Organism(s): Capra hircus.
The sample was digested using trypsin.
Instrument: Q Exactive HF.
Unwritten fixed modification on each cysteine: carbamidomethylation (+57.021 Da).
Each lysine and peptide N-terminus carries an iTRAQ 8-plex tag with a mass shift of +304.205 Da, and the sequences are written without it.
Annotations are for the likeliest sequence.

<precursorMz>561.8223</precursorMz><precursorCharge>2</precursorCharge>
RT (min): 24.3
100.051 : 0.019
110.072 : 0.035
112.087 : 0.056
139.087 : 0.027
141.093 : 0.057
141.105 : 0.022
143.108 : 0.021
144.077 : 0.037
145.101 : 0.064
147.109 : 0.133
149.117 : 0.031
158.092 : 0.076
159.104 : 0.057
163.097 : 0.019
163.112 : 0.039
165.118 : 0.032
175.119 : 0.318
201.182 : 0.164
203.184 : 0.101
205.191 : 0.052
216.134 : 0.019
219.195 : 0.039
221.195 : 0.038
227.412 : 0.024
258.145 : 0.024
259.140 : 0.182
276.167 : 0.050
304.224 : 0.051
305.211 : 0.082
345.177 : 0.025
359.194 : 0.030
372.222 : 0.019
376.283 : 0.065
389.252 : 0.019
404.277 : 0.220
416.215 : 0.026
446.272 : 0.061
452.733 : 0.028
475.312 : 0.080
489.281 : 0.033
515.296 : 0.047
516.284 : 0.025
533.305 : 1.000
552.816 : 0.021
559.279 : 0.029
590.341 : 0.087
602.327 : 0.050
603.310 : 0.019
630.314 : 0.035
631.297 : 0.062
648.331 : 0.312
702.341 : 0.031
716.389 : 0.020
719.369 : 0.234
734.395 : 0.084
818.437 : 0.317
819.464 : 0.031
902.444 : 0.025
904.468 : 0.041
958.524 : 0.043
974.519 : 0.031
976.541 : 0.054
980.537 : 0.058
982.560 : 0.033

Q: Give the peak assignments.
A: 175.119 = y1 +R | 276.167 = y2 +T | 389.252 = y3 +I | 446.272 = y4 +G | 533.305 = y5 +S | 648.331 = y6 +N[+0.9840] | 719.369 = y7 +A | 404.277 = b1 +V | 475.312 = b2 +A | 590.341 = b3 +N[+0.9840] | 734.395 = b5 +SG | 158.092 = y1-NH3 | 259.140 = y2-NH3 | 372.222 = y3-NH3 | 515.296 = y5-H2O | 516.284 = y5-NH3 | 630.314 = y6-H2O | 631.297 = y6-NH3 | 702.341 = y7-NH3 | 716.389 = b5-H2O | 376.283 = a1 | 552.816 = p-H2O++ | 258.145 = SGI internal | 359.194 = SGIT internal | 112.087 = R-NH3 immonium | 305.211 = intact tag

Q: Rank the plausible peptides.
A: VAN[+0.9840]SGITR (0.99)

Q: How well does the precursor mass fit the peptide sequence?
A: Error -4.2 ppm vs. calculated m/z 561.8246.

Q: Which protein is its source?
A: T-complex protein 1 subunit delta (CCT4, A0A452EJT8), residues 239 to 246 (other genes whose proteins hold it: 1).